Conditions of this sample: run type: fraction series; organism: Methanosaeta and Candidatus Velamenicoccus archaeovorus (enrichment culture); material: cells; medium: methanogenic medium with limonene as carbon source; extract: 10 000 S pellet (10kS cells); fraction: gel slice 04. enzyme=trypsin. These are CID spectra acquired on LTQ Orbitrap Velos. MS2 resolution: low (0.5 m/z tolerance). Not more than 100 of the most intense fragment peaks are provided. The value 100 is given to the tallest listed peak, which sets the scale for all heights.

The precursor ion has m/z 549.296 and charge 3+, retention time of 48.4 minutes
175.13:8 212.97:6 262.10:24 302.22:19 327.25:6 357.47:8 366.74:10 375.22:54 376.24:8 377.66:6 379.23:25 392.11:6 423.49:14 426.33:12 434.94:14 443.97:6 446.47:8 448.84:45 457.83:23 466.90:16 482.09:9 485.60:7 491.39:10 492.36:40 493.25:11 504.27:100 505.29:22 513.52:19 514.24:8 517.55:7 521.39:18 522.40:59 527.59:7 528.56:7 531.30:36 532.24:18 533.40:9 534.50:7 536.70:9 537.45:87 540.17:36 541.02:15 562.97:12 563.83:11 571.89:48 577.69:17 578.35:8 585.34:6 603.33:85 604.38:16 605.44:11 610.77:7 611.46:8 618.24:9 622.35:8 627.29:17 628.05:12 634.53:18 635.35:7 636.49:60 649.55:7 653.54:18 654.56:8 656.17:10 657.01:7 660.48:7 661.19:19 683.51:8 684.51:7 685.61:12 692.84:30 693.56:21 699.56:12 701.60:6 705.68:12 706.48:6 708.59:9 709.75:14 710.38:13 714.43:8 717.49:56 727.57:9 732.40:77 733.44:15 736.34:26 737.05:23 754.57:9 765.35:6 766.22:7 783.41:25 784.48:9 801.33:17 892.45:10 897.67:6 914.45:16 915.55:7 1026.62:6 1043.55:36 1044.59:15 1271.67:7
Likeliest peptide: VINVNSSSIEVEISR - very strong
Modifications: none | Elemental formula: C69H120N20O26 | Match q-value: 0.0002 | Residues the ladder does not order: V1-I2
Explained peaks: 175.13 y(1); 262.10 y(2); 302.22 y(5)^2; 327.25 b(3); 366.74 y(6)^2; 375.22 y(3); 376.24 y(3) iso1; 392.11 b(8)-H2O^2; 423.49 y(7)^2; 426.33 b(4); 448.84 b(9)-H2O^2; 457.83 b(9)^2 or y(8)-H2O^2; 466.90 y(8)^2; 504.27 y(4); 505.29 y(4) iso1; 522.40 b(10)^2; 540.17 b(5); 541.02 b(5) iso1; 562.97 b(11)-H2O^2; 571.89 b(11)^2; 585.34 y(5)-H2O; 603.33 y(5); 604.38 y(5) iso1; 610.77 y(11)^2; 627.29 b(6); 636.49 b(12)^2; 660.48 y(12)^2; 692.84 b(13)^2; 714.43 b(7) or y(6)-H2O; 717.49 y(13)^2; 727.57 b(14)-H2O^2; 732.40 y(6); 733.44 y(6) iso1; 736.34 b(14)^2; 783.41 b(8)-H2O; 784.48 b(8)-H2O iso1; 801.33 b(8); 914.45 b(9); 915.55 b(9) iso1; 1043.55 b(10); 1044.59 b(10) iso1; 1271.67 b(12)